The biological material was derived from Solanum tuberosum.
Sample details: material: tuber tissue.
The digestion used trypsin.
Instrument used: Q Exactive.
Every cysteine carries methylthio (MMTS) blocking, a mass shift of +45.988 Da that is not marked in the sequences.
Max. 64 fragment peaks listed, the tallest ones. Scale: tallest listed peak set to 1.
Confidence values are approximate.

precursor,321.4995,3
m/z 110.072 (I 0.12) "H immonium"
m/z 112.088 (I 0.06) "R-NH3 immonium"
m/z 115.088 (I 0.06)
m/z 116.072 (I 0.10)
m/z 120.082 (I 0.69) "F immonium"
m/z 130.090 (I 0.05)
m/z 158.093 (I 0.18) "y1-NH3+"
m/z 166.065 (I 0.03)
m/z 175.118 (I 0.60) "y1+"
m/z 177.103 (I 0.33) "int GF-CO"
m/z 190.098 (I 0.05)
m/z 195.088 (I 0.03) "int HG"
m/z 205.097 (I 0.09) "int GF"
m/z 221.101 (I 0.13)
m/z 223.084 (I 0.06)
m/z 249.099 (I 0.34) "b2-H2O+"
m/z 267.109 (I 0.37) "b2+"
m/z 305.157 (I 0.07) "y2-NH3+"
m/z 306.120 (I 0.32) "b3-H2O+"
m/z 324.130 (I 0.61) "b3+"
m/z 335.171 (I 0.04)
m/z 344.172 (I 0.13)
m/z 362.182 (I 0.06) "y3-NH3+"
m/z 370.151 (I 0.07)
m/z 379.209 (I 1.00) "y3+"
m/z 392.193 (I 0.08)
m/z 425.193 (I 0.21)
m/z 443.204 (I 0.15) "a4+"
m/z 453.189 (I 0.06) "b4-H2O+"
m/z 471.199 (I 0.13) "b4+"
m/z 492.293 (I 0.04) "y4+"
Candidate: EHGFLGFR (secure)
Modified residues: none
Molecular formula: C45H63N13O11
Monoisotopic mass: 961.4770 Da
Intensity explained: 84%
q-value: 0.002
Precursor neutral mass: 961.477 Da
Stretches of unproven order: E1-H2, G6-F7